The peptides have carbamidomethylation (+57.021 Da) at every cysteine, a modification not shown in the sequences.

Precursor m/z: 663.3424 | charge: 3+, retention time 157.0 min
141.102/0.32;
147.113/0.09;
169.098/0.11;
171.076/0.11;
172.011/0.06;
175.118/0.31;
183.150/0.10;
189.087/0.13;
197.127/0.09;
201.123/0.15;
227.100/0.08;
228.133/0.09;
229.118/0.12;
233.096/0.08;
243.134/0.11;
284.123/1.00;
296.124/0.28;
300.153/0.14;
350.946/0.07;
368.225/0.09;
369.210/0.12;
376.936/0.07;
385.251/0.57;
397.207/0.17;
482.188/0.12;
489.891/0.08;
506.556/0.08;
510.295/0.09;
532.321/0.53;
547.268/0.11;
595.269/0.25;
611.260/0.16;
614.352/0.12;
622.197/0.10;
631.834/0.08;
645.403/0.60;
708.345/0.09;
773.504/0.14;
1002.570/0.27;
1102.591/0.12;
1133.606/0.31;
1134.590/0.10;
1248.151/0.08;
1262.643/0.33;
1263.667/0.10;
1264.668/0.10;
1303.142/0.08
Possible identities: {"ESPADLLEMNDKLFPLR": 0.99}
PTMs: none; Elemental formula: C88H142N22O28S; Share of listed intensity explained: 73%; Bonds covered: 8 of 16; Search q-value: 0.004; Precursor neutral mass: 1987.005 Da
Labelled peaks: 141.102: internal PA-CO, 169.098: internal PA, 175.118: y(1), 189.087: a(2), 201.123: internal DL-CO, 229.118: internal DL, 243.134: internal LE, 284.123: internal PAD, 296.124: b(3)-H2O, 300.153: internal ADL, 368.225: y(3)-NH3, 385.251: y(3), 397.207: internal PADL, 482.188: b(5)-H2O, 532.321: y(4), 595.269: b(6)-H2O, 631.834: y(10)++, 645.403: y(5), 708.345: b(7)-H2O, 773.504: y(6), 1002.570: y(8), 1133.606: y(9), 1262.643: y(10)

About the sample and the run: Biological source: Mus musculus. The proteins underwent trypsin digestion. Instrument: Q Exactive Plus, HCD.